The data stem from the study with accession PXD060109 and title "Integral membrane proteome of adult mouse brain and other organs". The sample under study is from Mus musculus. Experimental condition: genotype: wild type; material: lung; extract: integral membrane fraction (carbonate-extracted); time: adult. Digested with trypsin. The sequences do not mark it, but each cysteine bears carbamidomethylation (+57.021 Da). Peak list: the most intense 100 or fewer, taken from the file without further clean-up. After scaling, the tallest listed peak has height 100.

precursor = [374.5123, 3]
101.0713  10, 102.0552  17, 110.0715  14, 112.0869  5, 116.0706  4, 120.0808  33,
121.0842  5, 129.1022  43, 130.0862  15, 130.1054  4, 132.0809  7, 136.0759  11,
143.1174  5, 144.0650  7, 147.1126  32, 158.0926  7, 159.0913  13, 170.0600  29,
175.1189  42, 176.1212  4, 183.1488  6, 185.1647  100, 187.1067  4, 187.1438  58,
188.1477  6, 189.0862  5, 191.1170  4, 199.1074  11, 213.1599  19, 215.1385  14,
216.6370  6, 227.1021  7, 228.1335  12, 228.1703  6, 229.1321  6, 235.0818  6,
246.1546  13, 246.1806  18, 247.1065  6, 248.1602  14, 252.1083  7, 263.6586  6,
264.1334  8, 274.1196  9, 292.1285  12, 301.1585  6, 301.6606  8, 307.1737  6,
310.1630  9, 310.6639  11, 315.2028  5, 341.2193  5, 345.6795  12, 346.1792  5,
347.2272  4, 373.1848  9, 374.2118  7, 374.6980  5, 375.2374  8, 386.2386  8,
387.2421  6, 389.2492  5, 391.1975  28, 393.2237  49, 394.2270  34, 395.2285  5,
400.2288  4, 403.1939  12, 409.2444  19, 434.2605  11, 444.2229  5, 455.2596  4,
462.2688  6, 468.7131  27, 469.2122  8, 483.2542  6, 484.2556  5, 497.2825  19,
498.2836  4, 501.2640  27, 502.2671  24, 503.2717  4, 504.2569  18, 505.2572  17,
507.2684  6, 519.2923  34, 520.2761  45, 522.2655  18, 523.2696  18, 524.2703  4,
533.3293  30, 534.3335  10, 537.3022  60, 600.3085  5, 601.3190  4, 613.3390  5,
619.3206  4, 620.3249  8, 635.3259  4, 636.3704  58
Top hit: DTEYSHLTR
Estimated confidence: 90%
Other possibilities: -
Modified residues: none | Molecular formula: C47H72N14O18 | Calculated monoisotopic mass: 1120.5149 Da | Explained intensity: 9% | From protein: Atrial natriuretic peptide receptor 3 (Npr3, P70180) | Taxon: Mus musculus | Order taken from the database: D1-Y4, L7-T8
Fragment assignments: {"175.12": "y1", "102.06": "imm(E)", "110.07": "imm(H)", "136.08": "imm(Y)", "158.09": "y1-17", "307.17": "y5(2+)", "263.66": "y4(2+)", "444.22": "y7-18(2+)", "389.25": "y3", "189.09": "a2", "613.34": "y5", "112.09": "imm(R-17)", "176.12": "y1 isotope"}
Likely also present: KVSADPEFAR, 3+, precursor 373.86. Ions: b2 228.17, y2 246.15, b3 315.20, b4 386.24, y3 393.22, b5 501.26, y4 522.27, y5 619.32